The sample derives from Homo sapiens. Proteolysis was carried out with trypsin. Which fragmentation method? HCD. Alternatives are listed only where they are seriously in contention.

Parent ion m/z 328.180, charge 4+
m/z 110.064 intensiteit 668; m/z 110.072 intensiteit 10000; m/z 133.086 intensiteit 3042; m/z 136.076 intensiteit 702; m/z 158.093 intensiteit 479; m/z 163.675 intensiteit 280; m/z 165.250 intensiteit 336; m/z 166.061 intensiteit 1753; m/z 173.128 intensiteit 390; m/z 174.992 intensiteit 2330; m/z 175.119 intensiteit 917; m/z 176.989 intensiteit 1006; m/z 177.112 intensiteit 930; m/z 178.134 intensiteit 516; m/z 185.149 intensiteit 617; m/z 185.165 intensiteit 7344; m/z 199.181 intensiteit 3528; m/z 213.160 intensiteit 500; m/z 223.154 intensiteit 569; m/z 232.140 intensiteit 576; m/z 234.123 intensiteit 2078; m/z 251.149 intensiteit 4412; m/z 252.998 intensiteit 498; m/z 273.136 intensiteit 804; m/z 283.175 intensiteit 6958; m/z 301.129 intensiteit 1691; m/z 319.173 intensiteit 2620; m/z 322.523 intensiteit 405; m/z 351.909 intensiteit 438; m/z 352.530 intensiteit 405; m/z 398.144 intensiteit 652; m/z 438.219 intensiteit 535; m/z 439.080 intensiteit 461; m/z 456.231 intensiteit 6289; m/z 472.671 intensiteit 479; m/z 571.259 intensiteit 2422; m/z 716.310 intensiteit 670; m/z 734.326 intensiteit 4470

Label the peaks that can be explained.
110.072 is imm H; 136.076 is imm Y; 158.093 is y1-NH3; 175.119 is y1; 185.165 is int IV-CO; 199.181 is a2; 213.160 is int IV; 223.154 is int LH-CO; 232.140 is y2; 251.149 is int LH; 273.136 is int HY-CO; 301.129 is int HY; 319.173 is y3; 438.219 is y4-H2O; 456.231 is y4; 571.259 is y5; 716.310 is y6-H2O; 734.326 is y6

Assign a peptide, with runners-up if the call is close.
LIVLHYN(deam)HSGR
Posterior probability: 99%

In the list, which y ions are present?
y1, y2, y3, y4, y5 and y6.